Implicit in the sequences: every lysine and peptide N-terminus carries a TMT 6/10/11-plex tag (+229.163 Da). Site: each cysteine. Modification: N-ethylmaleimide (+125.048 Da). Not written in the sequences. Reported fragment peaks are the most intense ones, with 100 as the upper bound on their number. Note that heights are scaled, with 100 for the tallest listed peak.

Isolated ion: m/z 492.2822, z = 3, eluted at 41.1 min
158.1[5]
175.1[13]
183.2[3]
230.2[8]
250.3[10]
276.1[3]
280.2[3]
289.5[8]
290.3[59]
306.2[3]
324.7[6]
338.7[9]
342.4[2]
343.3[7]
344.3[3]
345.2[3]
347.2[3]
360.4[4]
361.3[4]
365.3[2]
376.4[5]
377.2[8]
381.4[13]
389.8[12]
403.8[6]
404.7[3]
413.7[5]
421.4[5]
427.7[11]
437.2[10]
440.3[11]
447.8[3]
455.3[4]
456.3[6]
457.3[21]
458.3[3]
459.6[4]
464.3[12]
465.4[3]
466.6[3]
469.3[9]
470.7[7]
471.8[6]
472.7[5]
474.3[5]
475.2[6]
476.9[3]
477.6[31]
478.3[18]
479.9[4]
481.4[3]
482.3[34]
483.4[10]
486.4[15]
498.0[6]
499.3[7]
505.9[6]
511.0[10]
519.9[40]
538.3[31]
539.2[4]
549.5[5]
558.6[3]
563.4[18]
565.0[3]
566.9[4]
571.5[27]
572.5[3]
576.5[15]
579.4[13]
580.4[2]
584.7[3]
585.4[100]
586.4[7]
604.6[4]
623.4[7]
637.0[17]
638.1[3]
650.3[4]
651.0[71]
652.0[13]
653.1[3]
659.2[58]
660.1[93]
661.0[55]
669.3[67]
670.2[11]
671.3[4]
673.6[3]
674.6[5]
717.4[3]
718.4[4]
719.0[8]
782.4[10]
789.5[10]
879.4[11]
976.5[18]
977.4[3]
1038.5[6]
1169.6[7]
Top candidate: LRPPIMTMMR (very strong, 99%)
Modified residues: only the fixed ones
Theoretical neutral mass: 1473.8185 Da
Error: +4.2 ppm
Bonds covered: 9 of 9
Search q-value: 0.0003
Precursor neutral mass: 1473.825 Da
Order not fixed by the main ion series: none
Peaks accounted for: 175.1 y1; 250.3 b2^2; 306.2 y2; 343.3 b1; 403.8 b5^2; 437.2 y3; 440.3 y7^2; 469.3 b6^2; 482.3 b2-NH3; 483.4 b2-NH3 isotope; 486.4 parent-H2O^3; 499.3 b2; 511.0 b7-H2O^2; 519.9 b7^2; 538.3 y4; 539.2 y4 isotope; 566.9 y9^2; 576.5 b8-H2O^2; 579.4 b3-NH3; 580.4 b3-NH3 isotope; 585.4 b8^2; 651.0 b9^2; 669.3 y5; 670.2 y5 isotope; 782.4 y6; 879.4 y7; 976.5 y8; 977.4 y8 isotope; 1038.5 b7; 1169.6 b8

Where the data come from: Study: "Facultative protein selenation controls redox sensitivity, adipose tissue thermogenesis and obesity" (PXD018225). organism=Mus musculus. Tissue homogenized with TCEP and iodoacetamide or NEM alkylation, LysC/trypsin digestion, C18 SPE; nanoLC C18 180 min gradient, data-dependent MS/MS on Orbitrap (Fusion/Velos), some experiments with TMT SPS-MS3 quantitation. Proteins were proteolysed with trypsin. The fragmentation method was CID, and the measurements were made on LTQ Orbitrap Velos. Fragment tolerance: 0.5 m/z.